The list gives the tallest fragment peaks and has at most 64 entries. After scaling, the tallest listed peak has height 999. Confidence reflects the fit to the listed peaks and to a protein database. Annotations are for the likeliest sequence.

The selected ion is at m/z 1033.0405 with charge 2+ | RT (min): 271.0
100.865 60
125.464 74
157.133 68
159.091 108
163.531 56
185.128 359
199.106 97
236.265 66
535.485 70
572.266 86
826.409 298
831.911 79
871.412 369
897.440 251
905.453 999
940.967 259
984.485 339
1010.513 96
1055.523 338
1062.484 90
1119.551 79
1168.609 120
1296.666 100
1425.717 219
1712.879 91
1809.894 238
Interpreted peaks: y5 at 572.266, y8 +GLE at 871.412, y9 +L at 984.485, y10 +A at 1055.523, y11 +L at 1168.609, y12 +Q at 1296.666, y13 +E at 1425.717, y16 +PTW at 1809.894, y16++ at 905.453, y17++ +A at 940.967, b2 +AL at 185.128, b8 at 897.440, b9 +L at 1010.513, a2 at 157.133, internal-PT at 199.106, imm(W) at 159.091
Sequence: ALAPTWEQLALGLEHSETV (0.90)
Modified residues: none
Calculated monoisotopic mass: 2064.0528 Da
Share of listed intensity explained: 81%
Backbone bonds with an ion: 9 of 18
Protein match: Thioredoxin domain-containing protein 5 (TXNDC5, Q8NBS9)
Protein positions: 222-240
Organism: Homo sapiens
Precursor neutral mass: 2064.066 Da

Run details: The biological material was derived from Homo sapiens. The peptide ions were fragmented by HCD.